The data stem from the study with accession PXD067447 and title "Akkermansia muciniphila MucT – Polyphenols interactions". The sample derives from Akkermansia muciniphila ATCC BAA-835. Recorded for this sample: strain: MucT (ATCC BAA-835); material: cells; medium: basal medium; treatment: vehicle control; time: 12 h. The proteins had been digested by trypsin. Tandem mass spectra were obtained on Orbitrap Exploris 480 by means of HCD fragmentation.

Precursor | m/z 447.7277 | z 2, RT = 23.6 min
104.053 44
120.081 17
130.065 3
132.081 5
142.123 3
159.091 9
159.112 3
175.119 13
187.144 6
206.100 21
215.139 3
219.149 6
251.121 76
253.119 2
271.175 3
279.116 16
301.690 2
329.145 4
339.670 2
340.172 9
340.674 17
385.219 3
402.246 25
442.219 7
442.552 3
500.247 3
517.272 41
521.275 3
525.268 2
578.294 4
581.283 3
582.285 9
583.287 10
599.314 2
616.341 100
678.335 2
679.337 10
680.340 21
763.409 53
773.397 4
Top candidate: MFVDNIR
Estimated probability: 99%
Also possible: none close
Formula: C39H63N11O11S; Theoretical neutral mass: 893.4429 Da; Intensity explained: 70%; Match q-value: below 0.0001; Source protein: GTPase Obg (obg, B2UQ30); Organism: Akkermansia muciniphila; Observed mass: 893.441 Da; Residues the ladder does not order: N5-I6
Explained peaks: y1 175.119, y3 402.246, y4 517.272, y5 616.341, y6 763.409, b2 279.116, y2-NH3 271.175, y3-NH3 385.219, y4-NH3 500.247, y5-NH3 599.314, a2 251.121, int VDN 329.145, imm. M 104.053, imm. F 120.081